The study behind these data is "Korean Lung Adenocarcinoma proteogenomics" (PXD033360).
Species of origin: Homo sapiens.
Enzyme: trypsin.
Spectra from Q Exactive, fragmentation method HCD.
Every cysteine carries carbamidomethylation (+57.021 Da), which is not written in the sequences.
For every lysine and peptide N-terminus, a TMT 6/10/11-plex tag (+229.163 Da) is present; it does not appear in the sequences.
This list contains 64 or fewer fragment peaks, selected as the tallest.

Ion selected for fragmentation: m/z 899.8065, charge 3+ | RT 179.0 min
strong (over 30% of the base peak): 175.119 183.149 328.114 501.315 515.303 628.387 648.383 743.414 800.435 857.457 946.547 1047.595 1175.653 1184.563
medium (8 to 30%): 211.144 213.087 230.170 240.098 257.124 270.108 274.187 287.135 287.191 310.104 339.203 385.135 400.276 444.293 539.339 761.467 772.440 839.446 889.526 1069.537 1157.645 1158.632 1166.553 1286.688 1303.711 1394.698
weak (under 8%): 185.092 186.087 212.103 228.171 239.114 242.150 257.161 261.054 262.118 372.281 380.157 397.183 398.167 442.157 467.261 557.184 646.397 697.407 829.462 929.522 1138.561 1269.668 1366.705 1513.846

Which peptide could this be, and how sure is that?
GLDLN[Deamidated]GGPDDPLQQTGQLFGGLVR
ID confidence: almost certain

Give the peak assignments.
y1 175.119, internal-PL-28 183.149, internal-PD-28 185.092, internal-GQ 186.087, internal-PL 211.144, internal-GGP 212.103, internal-PD 213.087, whole tag 230.170, internal-LQ 242.150, internal-QQ 257.124, y2-17 257.161, internal-FGG 262.118, internal-GPD 270.108, y2 274.187, internal-QTG 287.135, b1 287.191, internal-PDD 328.114, internal-PLQ 339.203, a2 372.281, internal-GPDD 385.135, b2 400.276, y4 444.293, internal-PLQQ 467.261, y5 501.315, b3 515.303, b4 628.387, y6 648.383, b5 743.414, y7 761.467, a6 772.440, b6 800.435, a7 829.462, b7-18 839.446, b7 857.457, y8 889.526, y9-17 929.522, y9 946.547, y10 1047.595, b9 1069.537, y11-18 1157.645, y11-17 1158.632, b10-18 1166.553, y11 1175.653, b10 1184.563, y12-17 1286.688, y12 1303.711, a12 1366.705, b12 1394.698, y14 1513.846

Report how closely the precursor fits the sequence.
Theory gives m/z 899.8064; the error is then +0.2 ppm.

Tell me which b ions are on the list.
b1, b2, b3, b4, b5, b6, b7, b9, b10 and b12.